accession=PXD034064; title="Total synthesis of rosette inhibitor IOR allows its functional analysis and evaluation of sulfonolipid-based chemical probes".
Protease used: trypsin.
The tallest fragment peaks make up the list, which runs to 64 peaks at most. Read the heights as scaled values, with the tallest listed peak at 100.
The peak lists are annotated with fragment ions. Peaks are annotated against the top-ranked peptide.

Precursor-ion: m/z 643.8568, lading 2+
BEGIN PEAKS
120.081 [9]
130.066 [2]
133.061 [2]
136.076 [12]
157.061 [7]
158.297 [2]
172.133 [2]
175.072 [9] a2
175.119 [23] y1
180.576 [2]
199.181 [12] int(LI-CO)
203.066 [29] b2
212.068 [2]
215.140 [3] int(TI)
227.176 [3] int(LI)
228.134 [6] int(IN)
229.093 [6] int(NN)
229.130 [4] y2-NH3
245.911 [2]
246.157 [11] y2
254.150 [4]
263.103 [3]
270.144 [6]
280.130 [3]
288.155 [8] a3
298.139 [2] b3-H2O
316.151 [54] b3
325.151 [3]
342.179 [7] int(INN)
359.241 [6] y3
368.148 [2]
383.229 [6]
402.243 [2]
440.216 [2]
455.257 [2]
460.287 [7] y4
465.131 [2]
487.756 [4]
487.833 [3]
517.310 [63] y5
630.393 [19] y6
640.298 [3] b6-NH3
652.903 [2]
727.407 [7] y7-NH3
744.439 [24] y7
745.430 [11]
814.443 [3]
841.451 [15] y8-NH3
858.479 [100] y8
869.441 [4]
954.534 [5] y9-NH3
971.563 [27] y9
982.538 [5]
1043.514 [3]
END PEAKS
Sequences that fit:
1. SDLINNLGTIAR, 99%
Monoisotopic mass: 1285.6990 Da; Error: +0.0 ppm; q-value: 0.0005; Observed mass: 1285.699 Da